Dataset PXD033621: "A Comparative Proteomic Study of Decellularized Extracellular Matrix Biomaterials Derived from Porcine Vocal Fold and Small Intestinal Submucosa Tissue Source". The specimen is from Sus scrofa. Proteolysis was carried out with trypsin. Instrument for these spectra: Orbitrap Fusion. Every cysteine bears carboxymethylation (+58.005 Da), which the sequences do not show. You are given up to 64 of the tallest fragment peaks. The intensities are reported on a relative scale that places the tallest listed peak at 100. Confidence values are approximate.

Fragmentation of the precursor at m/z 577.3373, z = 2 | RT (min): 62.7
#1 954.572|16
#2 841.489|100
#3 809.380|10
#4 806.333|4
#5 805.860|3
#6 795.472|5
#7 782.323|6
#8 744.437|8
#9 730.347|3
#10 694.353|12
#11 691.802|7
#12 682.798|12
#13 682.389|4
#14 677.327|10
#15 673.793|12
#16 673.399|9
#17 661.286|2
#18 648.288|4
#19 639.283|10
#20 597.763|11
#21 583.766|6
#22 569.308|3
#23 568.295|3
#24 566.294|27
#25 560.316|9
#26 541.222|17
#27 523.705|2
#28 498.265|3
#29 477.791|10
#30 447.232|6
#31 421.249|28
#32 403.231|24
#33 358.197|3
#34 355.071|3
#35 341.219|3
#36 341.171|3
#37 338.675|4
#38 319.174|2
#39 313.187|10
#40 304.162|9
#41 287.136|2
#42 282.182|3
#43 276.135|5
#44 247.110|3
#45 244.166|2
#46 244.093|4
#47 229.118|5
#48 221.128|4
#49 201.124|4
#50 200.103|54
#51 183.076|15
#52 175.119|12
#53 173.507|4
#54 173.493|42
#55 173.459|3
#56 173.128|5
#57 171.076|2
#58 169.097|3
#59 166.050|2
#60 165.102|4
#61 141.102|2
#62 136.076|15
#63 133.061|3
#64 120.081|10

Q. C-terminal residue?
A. Residue: arginine (R).

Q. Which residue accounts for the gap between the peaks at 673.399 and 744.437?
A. They sit 71.038 apart, and that matches alanine (A) (residue mass 71.037).

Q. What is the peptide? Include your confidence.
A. AQLPALLQSGR [very strong, 99%]

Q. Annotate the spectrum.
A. 841.489 = y8, 200.103 = b2, 421.249 = y8++, 954.572 = y9, 183.076 = b2-NH3, 175.119 = y1, 313.187 = b3, 477.791 = y9++, 560.316 = y5, 673.399 = y6, 744.437 = y7, 447.232 = y4, 282.182 = int(LPA), 169.097 = int(PA), 319.174 = y3, 141.102 = int(PA-CO)